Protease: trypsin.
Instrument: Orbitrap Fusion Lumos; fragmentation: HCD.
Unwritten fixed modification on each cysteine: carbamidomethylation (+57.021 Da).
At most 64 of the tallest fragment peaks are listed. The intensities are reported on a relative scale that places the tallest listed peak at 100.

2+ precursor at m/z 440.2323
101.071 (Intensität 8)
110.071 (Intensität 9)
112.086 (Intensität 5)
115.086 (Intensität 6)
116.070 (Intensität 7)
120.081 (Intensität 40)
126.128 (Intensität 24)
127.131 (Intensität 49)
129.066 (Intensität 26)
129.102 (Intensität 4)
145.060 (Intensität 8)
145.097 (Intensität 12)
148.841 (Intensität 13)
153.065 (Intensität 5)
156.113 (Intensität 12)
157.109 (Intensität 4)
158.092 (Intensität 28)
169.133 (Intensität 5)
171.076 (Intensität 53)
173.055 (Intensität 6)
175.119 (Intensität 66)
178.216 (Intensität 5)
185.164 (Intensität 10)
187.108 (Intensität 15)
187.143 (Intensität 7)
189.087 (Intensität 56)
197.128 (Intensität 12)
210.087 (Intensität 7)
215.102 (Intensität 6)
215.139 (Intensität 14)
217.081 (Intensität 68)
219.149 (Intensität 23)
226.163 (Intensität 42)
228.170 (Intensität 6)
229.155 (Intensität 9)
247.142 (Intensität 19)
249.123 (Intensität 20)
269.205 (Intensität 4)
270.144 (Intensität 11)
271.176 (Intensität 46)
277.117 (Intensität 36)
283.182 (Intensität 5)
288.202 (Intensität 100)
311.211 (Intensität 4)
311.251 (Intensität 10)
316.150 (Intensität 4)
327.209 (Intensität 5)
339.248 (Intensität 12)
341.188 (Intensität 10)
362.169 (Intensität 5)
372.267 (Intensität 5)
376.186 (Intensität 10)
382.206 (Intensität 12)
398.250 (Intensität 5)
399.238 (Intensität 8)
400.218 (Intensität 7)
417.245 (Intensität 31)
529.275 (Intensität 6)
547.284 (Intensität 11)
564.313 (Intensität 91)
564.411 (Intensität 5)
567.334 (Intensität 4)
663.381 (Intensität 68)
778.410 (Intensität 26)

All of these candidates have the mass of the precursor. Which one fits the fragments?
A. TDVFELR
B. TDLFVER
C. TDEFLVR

A: TDVFELR. Matched fragment ions of the b and y series: 8 for A, 4 for B and 4 for C.

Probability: 99%
Interpreted peaks:
| m/z | ion |
|---|---|
| 288.202 | y2 |
| 564.313 | y4 |
| 663.381 | y5 |
| 217.081 | b2 |
| 175.119 | y1 |
| 189.087 | a2 |
| 271.176 | y2-NH3 |
| 120.081 | imm F |
| 277.117 | internal FE |
| 417.245 | y3 |
| 158.092 | y1-NH3 |
| 778.410 | y6 |
| 219.149 | internal VF-CO |
| 249.123 | internal FE-CO |
| 247.142 | internal VF |
| 187.108 | internal DV-CO |
| 547.284 | y4-NH3 |
| 376.186 | internal VFE |
| 399.238 | y3-H2O |
| 400.218 | y3-NH3 |
| 215.102 | internal DV |
| 362.169 | internal DVF |
| 112.086 | imm R-NH3 |
| 316.150 | b3 |
| 157.109 | y1-H2O |